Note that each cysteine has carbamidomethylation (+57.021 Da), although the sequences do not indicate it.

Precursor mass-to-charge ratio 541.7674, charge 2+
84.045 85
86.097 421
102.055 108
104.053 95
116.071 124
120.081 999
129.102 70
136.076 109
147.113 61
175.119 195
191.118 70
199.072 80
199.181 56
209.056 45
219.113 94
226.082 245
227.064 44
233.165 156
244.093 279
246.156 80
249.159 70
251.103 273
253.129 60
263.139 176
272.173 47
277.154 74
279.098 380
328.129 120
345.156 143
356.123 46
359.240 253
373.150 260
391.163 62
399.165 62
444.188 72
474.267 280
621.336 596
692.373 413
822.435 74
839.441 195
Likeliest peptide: ENFAFDIAR
Assignment confidence: very high, 99%
Other contenders: n/a
PTMs: none | Formula: C49H71N13O15 | Explained intensity: 67% | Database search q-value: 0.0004 | From protein: TLC domain-containing protein (PSYICH_LOCUS7044, A0A9P0CWW2) | Position in protein: 138-146 | Observed mass: 1081.520 Da
Peak annotations:
  120.08 Imm-F
  621.34 y5+
  86.10 Imm-L/I
  692.37 y6+
  474.27 y4+
  244.09 b2+
  373.15 b3-H2O+
  359.24 y3+
  226.08 b2-H2O+
  839.44 y7+
  175.12 y1+
  102.06 a1+
  219.11 int(FA)
  84.05 Imm-E-H2O
  246.16 y2+
  444.19 b4-H2O+
  191.12 int(FA-CO)
  391.16 b3+
  227.06 b2-NH3+

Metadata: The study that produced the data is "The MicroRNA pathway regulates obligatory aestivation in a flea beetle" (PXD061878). Sample from Psylliodes chrysocephalus. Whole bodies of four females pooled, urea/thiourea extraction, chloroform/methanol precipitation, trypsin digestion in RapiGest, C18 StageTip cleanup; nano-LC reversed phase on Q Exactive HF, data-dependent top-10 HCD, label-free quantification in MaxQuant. The digesting enzyme was trypsin. Fragmentation was done with HCD.